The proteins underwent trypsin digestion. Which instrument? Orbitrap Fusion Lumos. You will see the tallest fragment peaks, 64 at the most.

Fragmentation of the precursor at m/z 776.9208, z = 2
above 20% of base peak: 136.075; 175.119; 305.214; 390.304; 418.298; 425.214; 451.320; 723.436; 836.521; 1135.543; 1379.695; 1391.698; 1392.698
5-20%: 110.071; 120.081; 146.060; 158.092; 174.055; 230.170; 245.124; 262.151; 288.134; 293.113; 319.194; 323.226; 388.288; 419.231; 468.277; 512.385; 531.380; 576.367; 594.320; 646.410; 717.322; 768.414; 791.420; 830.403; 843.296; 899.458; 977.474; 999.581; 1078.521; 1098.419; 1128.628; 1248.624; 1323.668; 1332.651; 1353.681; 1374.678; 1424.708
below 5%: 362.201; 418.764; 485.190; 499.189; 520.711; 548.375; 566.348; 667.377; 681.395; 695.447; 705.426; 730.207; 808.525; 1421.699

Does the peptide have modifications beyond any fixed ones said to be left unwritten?
Reportable modification: yes; a TMTpro tag on the N-terminus.

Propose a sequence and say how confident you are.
{"(+304.21)-LGTFLYEYSR": 0.99}

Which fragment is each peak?
120.081	immonium F
136.075	immonium Y
158.092	y1-NH3
175.119	y1
245.124	y2-NH3
262.151	y2
293.113	internal YE
305.214	tag ion
390.304	a1
418.298	b1
419.231	internal GTFL
425.214	y3
548.375	a3
576.367	b3
705.426	b4-H2O
717.322	y5
723.436	b4
768.414	precursor-NH3++
808.525	a5
830.403	y6
836.521	b5
977.474	y7
999.581	b6
1078.521	y8
1128.628	b7
1135.543	y9